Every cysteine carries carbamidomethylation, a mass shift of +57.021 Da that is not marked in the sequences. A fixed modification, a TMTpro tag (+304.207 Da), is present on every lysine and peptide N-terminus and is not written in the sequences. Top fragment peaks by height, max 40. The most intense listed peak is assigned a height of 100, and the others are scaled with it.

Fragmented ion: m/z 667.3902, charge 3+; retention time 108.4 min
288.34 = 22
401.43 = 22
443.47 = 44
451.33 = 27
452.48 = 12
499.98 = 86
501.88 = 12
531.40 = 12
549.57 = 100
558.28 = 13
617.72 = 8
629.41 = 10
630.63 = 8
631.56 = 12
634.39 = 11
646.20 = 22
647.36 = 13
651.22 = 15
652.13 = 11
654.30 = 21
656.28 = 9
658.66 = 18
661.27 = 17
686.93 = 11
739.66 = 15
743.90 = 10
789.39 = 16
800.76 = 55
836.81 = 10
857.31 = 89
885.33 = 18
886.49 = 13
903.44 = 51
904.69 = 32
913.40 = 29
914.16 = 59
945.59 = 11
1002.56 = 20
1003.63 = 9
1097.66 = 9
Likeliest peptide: LLPADALVNCDLLLR, almost certain
PTMs: only the fixed ones
Elemental formula: C83[13C]7H155N21[15N]2O25S
Error: +1.3 ppm
Backbone bonds with an ion: 11 of 14
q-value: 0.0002
Source protein: TBC1 domain family member 4 (TBC1D4, O60343)
Residues: 1268-1282
Taxon: Homo sapiens
Ion assignments: 288.34 = y2; 401.43 = y3; 443.47 = b6++ or y7-H2O++; 499.98 = b7++; 501.88 = y8++; 531.40 = b2; 549.57 = b8++; 558.28 = y9++; 629.41 = y5; 651.22 = y11++; 743.90 = b11++; 789.39 = y6; 800.76 = b12++; 857.31 = b13++; 903.44 = y7; 904.69 = b14-H2O++; 913.40 = b14++; 1002.56 = y8; 1003.63 = y8 isotope; 1097.66 = b8

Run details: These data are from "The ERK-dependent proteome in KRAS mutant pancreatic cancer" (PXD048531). The sample was sourced from Homo sapiens. Cleaved with trypsin. The peptide ions were fragmented by CID; the mass spectrometer was Orbitrap Fusion Lumos. The fragment scans are low resolution (about ±0.5 m/z).